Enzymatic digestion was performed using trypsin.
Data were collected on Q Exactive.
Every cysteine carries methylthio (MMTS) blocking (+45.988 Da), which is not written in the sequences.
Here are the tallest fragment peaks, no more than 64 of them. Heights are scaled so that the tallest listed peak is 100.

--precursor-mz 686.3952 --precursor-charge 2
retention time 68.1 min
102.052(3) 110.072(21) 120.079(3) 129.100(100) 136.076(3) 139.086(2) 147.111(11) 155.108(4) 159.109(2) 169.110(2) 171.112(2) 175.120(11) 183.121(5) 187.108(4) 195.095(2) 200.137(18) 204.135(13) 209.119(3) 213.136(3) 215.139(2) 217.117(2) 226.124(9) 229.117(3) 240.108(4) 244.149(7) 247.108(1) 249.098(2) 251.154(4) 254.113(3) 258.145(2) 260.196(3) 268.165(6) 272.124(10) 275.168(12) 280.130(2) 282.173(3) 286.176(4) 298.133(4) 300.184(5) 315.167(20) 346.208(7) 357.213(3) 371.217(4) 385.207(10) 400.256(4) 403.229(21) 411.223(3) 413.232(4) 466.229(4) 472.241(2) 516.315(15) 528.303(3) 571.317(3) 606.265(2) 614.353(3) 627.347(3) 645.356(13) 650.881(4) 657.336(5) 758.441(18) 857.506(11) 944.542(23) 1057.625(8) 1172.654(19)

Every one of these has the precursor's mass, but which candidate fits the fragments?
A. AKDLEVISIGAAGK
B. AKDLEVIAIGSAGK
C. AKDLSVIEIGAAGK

C, AKDLSVIEIGAAGK. Matches among the b and y ions: 12 for A, 9 for B and 16 for C.

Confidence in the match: 0.99
Fragment annotation: 944.54 [y10] | 403.23 [y5] | 315.17 [b3] | 1172.65 [y12] | 758.44 [y8] | 200.14 [b2] | 516.32 [y6] | 645.36 [y7] | 204.14 [y2] | 275.17 [y3] | 147.11 [y1] | 857.51 [y9] | 1057.63 [y11] | 346.21 [y4] | 650.88 [y13(2+)] | 187.11 [y2-NH3] | 614.35 [b6] | 357.21 [int KDL] | 411.22 [b4-NH3] | 627.35 [y7-H2O] | 229.12 [int DL] | 171.11 [int IG] | 258.15 [y3-NH3]